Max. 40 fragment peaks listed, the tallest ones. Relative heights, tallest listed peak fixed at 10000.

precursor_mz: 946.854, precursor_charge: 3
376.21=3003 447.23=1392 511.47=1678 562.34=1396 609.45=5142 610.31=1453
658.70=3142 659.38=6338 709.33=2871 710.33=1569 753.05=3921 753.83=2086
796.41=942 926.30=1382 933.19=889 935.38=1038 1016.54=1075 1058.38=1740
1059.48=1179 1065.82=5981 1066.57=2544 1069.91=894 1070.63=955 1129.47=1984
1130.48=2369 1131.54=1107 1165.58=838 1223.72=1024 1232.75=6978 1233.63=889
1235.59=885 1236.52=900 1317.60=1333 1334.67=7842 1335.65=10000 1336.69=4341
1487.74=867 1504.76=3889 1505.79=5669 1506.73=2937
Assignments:
376.21,y1
447.23,y2
562.34,y3
709.33,y4
1165.58,y8
1504.76,y11
753.05,y11^2
511.47,b7^2
1235.59,b9
1334.67,b10
1065.82,b17^2
1487.74,y11-NH3
1317.60,b10-NH3
710.33,y4+i
Candidate peptides:
#1 [+229.1629]-GSQQYR[+0.9840]ALTVPELTQQVFDAK[+229.1629] [0.25]
#2 [+229.1629]-GSQ[+0.9840]QYRALTVPELTQQVFDAK[+229.1629] [0.05]
#3 [+229.1629]-GSQQ[+0.9840]YRALTVPELTQQVFDAK[+229.1629] [0.05]
These differ only in where the modification sits.

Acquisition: Material from Homo sapiens was analysed. The peptides come from proteins digested with trypsin. How were the spectra acquired? On Orbitrap Fusion, using CID. Fragment masses are of low resolution, good to about 0.5 m/z.